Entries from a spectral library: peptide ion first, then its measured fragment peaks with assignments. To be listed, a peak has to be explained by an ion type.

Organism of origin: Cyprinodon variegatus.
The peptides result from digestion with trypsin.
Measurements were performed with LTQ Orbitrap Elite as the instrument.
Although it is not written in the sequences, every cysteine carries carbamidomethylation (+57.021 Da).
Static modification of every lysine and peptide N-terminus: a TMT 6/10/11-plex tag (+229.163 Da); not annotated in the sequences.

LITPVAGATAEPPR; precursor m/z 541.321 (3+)
102.055|1 [E immonium]
112.087|1 [R-17 immonium]
145.097|5 [internal AT-28]
155.082|5 [internal AT-18]
158.092|2 [y1-17]
169.134|8 [internal PV-28]
173.092|6 [internal AT]
175.119|15 [y1]
195.113|1 [internal PP]
197.128|4 [internal PV]
200.103|1 [internal AGA]
201.087|2 [internal AE]
209.092|2 [internal EP-18]
212.103|5 [internal GAT-18]
227.103|1 [internal EP]
230.114|2 [internal GAT]
230.170|13 [cleaved tag]
255.145|17 [y2-17]
268.166|1 [internal PVA]
272.172|6 [y2]
301.150|2 [internal AGAT]
302.135|2 [internal TAE]
315.260|9 [a1]
343.254|29 [b1]
351.214|3 [y3-18]
352.198|30 [y3-17]
369.224|55 [y3]
428.343|8 [a2]
456.338|37 [b2]
480.257|3 [y4-18]
498.267|9 [y4]
529.391|6 [a3]
539.375|47 [b3-18]
557.386|100 [b3]
569.304|17 [y5]
626.443|3 [a4]
636.428|8 [b4-18]
654.438|7 [b4]
670.352|15 [y6]
723.378|1 [y7-18]
725.512|9 [a5]
741.388|4 [y7]
753.507|19 [b5]
780.400|3 [y8-18]
798.410|17 [y8]
824.543|5 [b6]
851.437|5 [y9-18]
869.447|17 [y9]
881.565|5 [b7]
968.516|2 [y10]
Certainty: 0.99

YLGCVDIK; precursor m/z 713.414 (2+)
136.076|3 [Y immonium]
230.170|100 [cleaved tag]
365.239|12 [a1]
376.276|18 [y1]
393.233|23 [b1]
478.322|3 [a2]
489.360|20 [y2]
506.317|7 [b2]
508.790|3 [y7-17^2+]
563.339|5 [b3]
604.387|8 [y3]
695.375|6 [a4]
723.370|11 [b4]
822.434|3 [b5]
920.500|5 [y6]
937.462|25 [b6]
1033.585|5 [y7]
1425.817|15 [precursor]
Certainty: 0.99

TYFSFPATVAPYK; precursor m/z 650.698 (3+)
120.081|50 [F immonium]
230.170|72 [cleaved tag]
252.135|35 [internal PAT-18]
270.146|24 [internal PAT]
376.277|57 [y1]
494.284|14 [b2]
539.338|56 [y2]
636.391|90 [y3]
641.350|53 [b3]
700.383|30 [a4]
707.427|26 [y4]
710.371|45 [b4-18]
728.381|100 [b4]
847.451|47 [a5]
875.450|66 [b5]
1144.587|23 [b8]
Certainty: 0.99

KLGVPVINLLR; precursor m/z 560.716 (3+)
175.119|42 [y1]
230.170|100 [cleaved tag]
294.217|25 [b1^2+]
757.533|77 [b3]
824.533|79 [y7]
856.601|58 [b4]
1052.720|93 [b6]
Certainty: 0.95

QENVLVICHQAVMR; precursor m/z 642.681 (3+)
110.071|28 [H immonium]
133.043|8 [C(cam) immonium]
158.093|7 [y1-17]
175.119|24 [y1]
230.170|27 [cleaved tag]
266.124|7 [internal HQ]
289.134|6 [y2-17]
298.097|19 [internal CH]
299.170|6 [internal QAV]
358.229|11 [b1]
371.194|9 [y6^2+]
405.225|9 [y3]
411.181|6 [internal ICH]
426.155|5 [internal CHQ]
476.265|18 [y4]
487.271|22 [b2]
573.317|7 [a3]
601.314|100 [b3]
604.323|18 [y5]
672.386|43 [a4]
700.383|77 [b4]
741.379|12 [y6]
813.467|46 [b5]
884.382|11 [y7-17]
901.411|30 [y7]
912.528|23 [b6]
1014.496|24 [y8]
1113.554|12 [y9]
Certainty: 0.99